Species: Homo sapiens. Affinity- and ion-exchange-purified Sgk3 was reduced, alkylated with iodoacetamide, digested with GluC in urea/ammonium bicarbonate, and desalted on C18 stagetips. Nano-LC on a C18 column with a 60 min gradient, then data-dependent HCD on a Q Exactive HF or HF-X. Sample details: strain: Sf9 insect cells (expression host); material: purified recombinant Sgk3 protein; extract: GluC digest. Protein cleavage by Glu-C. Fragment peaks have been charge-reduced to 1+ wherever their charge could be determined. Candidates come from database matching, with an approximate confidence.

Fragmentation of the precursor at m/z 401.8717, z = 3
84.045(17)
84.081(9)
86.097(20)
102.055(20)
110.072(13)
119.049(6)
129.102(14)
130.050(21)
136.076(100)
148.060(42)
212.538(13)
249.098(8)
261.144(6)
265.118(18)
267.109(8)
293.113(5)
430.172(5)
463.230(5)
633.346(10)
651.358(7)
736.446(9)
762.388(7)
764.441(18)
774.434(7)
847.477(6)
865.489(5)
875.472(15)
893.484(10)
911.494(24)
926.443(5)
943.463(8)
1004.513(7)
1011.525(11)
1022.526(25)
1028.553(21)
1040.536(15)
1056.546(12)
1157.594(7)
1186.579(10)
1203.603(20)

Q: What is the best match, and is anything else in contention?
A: YEHKQKELE
Certainty: very high, 99%

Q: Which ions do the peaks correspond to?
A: 84.045: Imm-E-H2O | 84.081: Imm-K-NH3 | 86.097: Imm-L/I | 102.055: Imm-E | 110.072: Imm-H | 130.050: y1-H2O | 136.076: Imm-Y | 148.060: y1 | 249.098: int. EH-H2O | 261.144: y2 | 265.118: a2 | 267.109: int. EH | 293.113: b2 | 430.172: b3 | 463.230: b7-H2O^2+ | 774.434: y6 | 893.484: y7-H2O | 911.494: y7 | 926.443: b7-NH3 | 943.463: b7 | 1022.526: y8-H2O | 1028.553: a8 | 1040.536: y8 | 1056.546: b8 | 1203.603: p